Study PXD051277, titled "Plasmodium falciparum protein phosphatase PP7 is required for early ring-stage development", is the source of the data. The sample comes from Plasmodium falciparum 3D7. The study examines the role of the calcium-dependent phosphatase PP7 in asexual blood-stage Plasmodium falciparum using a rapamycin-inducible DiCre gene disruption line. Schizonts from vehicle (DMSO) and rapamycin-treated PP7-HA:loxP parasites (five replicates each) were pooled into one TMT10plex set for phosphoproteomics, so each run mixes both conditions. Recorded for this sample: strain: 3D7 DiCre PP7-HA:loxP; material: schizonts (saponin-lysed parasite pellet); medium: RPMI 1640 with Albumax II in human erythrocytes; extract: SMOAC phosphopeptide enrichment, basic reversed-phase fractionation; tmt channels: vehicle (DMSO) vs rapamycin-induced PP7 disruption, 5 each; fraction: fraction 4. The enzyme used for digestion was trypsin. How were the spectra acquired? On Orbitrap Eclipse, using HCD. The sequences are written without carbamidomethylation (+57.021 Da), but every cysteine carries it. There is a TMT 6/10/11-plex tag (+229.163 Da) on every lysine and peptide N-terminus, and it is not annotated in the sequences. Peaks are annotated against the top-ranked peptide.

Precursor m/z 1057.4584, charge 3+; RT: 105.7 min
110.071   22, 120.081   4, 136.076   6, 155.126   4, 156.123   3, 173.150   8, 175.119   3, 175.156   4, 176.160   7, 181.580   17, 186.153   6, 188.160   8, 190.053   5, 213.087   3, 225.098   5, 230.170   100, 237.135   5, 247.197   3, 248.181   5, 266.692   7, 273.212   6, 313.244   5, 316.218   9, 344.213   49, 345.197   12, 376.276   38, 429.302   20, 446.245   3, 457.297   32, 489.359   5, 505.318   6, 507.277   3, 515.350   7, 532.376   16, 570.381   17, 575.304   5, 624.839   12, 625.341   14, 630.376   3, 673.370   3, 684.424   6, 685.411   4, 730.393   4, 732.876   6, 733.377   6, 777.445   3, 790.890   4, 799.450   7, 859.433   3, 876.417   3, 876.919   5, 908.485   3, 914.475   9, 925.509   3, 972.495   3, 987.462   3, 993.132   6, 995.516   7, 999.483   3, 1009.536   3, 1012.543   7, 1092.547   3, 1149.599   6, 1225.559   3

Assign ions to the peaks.
y1	376.28
y2	532.38
y2²⁺	266.69
y5	925.51
y6	1012.54
y7	1149.60
y7²⁺	575.30
y8²⁺	624.84
y10²⁺	732.88
b1	344.21
b2	457.30
b3	570.38
b4	684.42
b5	799.45
b6	914.48
y2-NH3	515.35
y3-NH3	630.38
y4-NH3	777.45
y5-NH3	908.49
y6-NH3	995.52
a1	316.22
a2	429.30
internal-HS	225.10
internal-VH	237.14
imm. H	110.07
imm. F	120.08
intact tag	230.17
y8²⁺+i	625.34
y10²⁺+i	733.38

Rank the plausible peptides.
NILNDDGS(+79.97)S(+79.97)DGNDTDVHSMFDRK
ID confidence: 0.95
Not ruled out: none found